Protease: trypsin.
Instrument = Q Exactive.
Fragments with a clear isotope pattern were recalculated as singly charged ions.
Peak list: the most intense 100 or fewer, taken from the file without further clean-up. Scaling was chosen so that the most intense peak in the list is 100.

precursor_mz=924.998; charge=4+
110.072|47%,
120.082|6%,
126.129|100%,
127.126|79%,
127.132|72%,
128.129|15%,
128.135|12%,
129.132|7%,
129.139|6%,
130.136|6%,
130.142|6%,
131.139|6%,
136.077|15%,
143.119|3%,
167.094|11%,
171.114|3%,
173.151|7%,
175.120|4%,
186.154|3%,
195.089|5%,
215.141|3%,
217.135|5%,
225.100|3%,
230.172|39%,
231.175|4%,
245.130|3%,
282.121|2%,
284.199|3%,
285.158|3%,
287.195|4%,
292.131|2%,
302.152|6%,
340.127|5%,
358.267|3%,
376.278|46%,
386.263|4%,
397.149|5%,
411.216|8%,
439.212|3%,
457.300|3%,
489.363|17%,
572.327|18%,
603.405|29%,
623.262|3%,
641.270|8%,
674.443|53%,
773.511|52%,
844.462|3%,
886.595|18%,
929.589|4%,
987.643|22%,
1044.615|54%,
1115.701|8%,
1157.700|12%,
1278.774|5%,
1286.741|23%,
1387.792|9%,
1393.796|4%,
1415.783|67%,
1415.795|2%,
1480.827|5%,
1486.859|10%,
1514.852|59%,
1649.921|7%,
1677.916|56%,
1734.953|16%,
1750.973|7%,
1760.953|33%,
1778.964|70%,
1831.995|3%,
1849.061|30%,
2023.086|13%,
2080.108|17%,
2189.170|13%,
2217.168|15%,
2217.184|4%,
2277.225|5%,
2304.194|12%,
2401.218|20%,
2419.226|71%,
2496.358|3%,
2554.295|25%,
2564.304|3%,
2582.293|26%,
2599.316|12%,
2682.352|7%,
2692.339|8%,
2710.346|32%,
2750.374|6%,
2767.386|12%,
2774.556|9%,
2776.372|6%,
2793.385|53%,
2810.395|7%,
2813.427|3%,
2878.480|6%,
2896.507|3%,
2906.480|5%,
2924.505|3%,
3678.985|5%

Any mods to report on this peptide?
Yes, record a TMT 6/10/11-plex tag on the N-terminus, a TMT 6/10/11-plex tag on K5 and a TMT 6/10/11-plex tag on K27.

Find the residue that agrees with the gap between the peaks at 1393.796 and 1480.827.
The peaks are 87.031 apart, matching serine (S) with residue mass 87.032.

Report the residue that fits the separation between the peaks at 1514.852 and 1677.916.
The residue matching the gap of 163.064 is tyrosine (Y), residue mass 163.063.

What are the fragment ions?
376.278 y1 +K(+229.16), 489.363 y2 +I, 603.405 y3 +N, 674.443 y4 +A, 773.511 y5 +V, 886.595 y6 +I, 987.643 y7 +T, 1115.701 y8 +Q, 1278.774 y9 +Y, 1393.796 y10 +D, 1480.827 y11 +S, 287.195 b1 +(+229.16)-G, 386.263 b2 +V, 457.300 b3 +A, 572.327 b4 +D, 929.589 b5 +K(+229.16), 1044.615 b6 +D, 1157.700 b7 +I, 1286.741 b8 +E, 1415.783 b9 +E, 1514.852 b10 +V, 1677.916 b11 +Y, 1778.964 b12 +T, 2023.086 b14 +PF, 2080.108 b15 +G, 2217.168 b16 +H, 2304.194 b17 +S, 2419.226 b18 +D, 2582.293 b19 +Y, 2710.346 b20 +Q, 2924.505 b22 +TI, 1760.953 b12-H2O, 2401.218 b18-H2O, 2692.339 b20-H2O, 2793.385 b21-H2O, 2906.480 b22-H2O, 358.267 a2, 1387.792 a9, 1486.859 a10, 1649.921 a11, 1750.973 a12, 2189.170 a16, 2554.295 a19, 2682.352 a20, 143.119 internal-VA-CO, 167.094 internal-GH-CO, 171.114 internal-VA, 195.089 internal-GH, 215.141 internal-TI, 217.135 internal-PF-CO, 225.100 internal-HS, 245.130 internal-PF, 282.121 internal-GHS, 284.199 internal-IVA, 285.158 internal-VAN, 292.131 internal-YQ, 302.152 internal-PFG, 340.127 internal-HSD, 397.149 internal-GHSD, 439.212 internal-PFGH, 641.270 internal-PFGHSD, 110.072 immonium H, 120.082 immonium F, 136.077 immonium Y, 230.172 intact tag, 126.129 reporter, 127.126 reporter, 127.132 reporter, 128.129 reporter, 128.135 reporter, 129.132 reporter, 129.139 reporter, 130.136 reporter, 130.142 reporter, 131.139 reporter, 231.175 intact tag M+1

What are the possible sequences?
(+229.16)-GVADK(+229.16)DIEEVYTPFGHSDYQTIVANIK(+229.16), 99%

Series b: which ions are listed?
b1, b2, b3, b4, b5, b6, b7, b8, b9, b10, b11, b12, b14, b15, b16, b17, b18, b19, b20 and b22.

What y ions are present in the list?
y1, y2, y3, y4, y5, y6, y7, y8, y9, y10 and y11.

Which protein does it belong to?
Putative branched-chain amino acid transport protein (ABC superfamily, peri_bind) (CNECB9_4980021, A0A1K0IN95), residues 195 to 221 (other genes whose proteins hold it: 2).